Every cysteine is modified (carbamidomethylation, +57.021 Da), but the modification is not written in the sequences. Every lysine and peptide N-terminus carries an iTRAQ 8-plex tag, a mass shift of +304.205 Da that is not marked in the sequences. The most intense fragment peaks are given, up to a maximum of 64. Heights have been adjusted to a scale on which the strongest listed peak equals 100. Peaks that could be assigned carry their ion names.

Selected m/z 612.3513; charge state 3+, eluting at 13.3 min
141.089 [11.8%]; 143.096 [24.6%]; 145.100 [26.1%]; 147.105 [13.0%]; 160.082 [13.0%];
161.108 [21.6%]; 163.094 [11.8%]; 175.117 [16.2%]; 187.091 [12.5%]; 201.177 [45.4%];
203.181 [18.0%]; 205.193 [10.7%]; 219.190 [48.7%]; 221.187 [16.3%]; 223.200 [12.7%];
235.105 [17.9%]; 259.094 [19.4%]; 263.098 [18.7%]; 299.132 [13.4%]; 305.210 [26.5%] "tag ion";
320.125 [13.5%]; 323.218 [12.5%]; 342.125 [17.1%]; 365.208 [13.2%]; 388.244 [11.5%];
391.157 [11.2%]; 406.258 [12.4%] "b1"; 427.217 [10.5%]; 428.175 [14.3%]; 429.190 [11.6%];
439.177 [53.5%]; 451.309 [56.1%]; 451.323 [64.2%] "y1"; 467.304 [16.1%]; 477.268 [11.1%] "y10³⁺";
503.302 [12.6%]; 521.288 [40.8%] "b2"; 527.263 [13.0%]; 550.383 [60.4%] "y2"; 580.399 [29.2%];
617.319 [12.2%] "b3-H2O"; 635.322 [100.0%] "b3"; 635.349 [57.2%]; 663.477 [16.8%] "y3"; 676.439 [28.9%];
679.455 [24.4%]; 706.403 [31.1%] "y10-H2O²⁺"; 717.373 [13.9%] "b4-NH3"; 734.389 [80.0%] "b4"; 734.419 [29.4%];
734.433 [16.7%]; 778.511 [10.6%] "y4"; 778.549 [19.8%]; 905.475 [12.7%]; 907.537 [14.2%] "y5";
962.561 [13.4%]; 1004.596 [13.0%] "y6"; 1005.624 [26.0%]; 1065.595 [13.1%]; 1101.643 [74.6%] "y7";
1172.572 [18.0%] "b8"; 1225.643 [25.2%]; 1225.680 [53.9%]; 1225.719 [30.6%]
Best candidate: TDNVPPEDIVK, very strong
Modifications: only the fixed ones
Theoretical neutral mass: 1834.0298 Da
Share of listed intensity explained: 37%
Bonds covered: 10 of 10
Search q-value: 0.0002
Protein: Ribulose bisphosphate carboxylase/oxygenase activase, chloroplastic (Ahy_B07g087748, A0A444YCV9)
Species: Arachis hypogaea
Residues the ladder does not order: none

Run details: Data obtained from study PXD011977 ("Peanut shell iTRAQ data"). The sample analysed here came from Arachis hypogaea. Sample details: run type: fraction series; material: shell; extract: high-pH reversed-phase peptide fraction; itraq channels: mixed treatment conditions. Digestion protease: trypsin. The experiment used TripleTOF 5600 as its mass spectrometer.